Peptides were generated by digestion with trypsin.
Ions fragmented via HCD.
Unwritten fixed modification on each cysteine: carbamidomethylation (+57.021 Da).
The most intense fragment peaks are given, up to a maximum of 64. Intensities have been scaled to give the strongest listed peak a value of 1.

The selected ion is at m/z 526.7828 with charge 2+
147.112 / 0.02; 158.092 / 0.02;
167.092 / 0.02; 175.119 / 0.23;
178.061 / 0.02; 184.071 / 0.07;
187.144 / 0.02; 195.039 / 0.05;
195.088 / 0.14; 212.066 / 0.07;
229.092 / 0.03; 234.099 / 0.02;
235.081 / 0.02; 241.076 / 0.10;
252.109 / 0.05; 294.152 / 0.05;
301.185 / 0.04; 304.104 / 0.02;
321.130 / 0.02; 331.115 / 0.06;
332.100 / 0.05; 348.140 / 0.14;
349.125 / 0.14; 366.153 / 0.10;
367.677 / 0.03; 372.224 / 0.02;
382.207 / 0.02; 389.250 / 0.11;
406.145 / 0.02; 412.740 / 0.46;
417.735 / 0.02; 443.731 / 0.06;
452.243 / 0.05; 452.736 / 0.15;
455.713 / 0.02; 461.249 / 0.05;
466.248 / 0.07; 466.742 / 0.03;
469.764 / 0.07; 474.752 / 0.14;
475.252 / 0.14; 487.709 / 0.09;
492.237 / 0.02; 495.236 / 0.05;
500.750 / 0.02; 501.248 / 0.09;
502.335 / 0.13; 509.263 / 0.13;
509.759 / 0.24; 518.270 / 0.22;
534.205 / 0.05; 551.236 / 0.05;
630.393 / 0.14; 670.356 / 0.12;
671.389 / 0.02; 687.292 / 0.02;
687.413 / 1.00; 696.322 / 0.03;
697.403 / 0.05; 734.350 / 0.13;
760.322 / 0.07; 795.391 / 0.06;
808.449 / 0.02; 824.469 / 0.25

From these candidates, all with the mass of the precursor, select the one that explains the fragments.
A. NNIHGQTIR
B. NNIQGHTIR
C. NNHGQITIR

C = NNHGQITIR. b and y ions matched to peaks: 6 for A, 6 for B and 11 for C.

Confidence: 99%
Fragment matches: 158.092 [y1-NH3], 167.092 [HG-CO internal], 175.119 [y1], 195.088 [HG internal], 212.066 [b2-NH3], 229.092 [b2], 252.109 [NH internal], 348.140 [b3-H2O], 349.125 [b3-NH3], 366.153 [b3], 372.224 [y3-NH3], 389.250 [y3], 406.145 [b4-NH3], 412.740 [y7++], 461.249 [y8-NH3++], 469.764 [y8++], 502.335 [y4], 518.270 [parent-NH3++], 534.205 [b5-NH3], 551.236 [b5], 630.393 [y5], 687.413 [y6], 824.469 [y7]